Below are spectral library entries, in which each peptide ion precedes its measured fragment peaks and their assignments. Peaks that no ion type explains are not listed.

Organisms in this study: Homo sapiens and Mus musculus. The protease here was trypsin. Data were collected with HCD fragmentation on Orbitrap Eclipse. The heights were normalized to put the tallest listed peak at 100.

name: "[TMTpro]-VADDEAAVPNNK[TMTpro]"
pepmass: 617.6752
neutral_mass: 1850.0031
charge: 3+
mz: [705.374, 834.416, 776.458, 905.453, 404.283, 976.490, 590.347, 451.320, 679.406, 565.363, 305.214, 475.320, 212.103, 245.077, 388.733, 806.421, 662.379, 376.288, 877.458, 759.433, 948.494, 302.098, 184.108, 380.220, 548.336, 231.061, 326.146, 360.104, 1075.559, 187.071]
intensity: [100, 99, 65, 62, 49, 47, 45, 43, 35, 33, 31, 27, 24, 18, 18, 13, 12, 11, 11, 8, 8, 7, 6, 5, 5, 5, 4, 4, 4, 3]
ann: ["b4", "b5", "y4", "b6", "b1", "b7", "b3", "y1", "y3", "y2", "whole tag", "b2", "int PN", "int DE", "y4^2", "a5", "y3-17", "a1", "a6", "y4-17", "a7", "int ADD", "int PN-28", "y4-17^2", "y2-17", "int DD", "int PNN", "int DDE", "b8", "int AD"]
Conf.: secure, 99%

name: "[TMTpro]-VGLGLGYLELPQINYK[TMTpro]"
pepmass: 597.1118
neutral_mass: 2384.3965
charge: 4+
mz: [631.410, 451.320, 136.076, 801.515, 226.119, 461.304, 728.426, 614.383, 404.283, 574.389, 744.494, 964.578, 305.215, 841.509, 243.134, 193.097, 376.288, 711.400, 1066.620, 339.203, 215.139, 546.394, 334.176, 936.583, 198.124, 221.092, 211.144, 716.498, 533.815, 525.302, 183.149, 1206.703]
intensity: [100, 89, 72, 66, 54, 43, 36, 35, 30, 30, 22, 22, 20, 17, 16, 13, 13, 12, 11, 11, 9, 8, 7, 7, 7, 7, 6, 6, 6, 6, 6, 6]
ann: ["b4", "y1", "imm(Y)", "b6", "int PQ", "b2", "y3", "y2", "b1", "b3", "b5", "b7", "whole tag", "y4", "int LE", "int GY-28", "a1", "y3-17", "y6", "int LPQ", "int LE-28", "a3", "int LGY", "a7", "int PQ-28", "int GY", "int LP", "a5", "y6^2", "y6-17^2", "int LP-28", "b9"]
Conf.: probable, 90%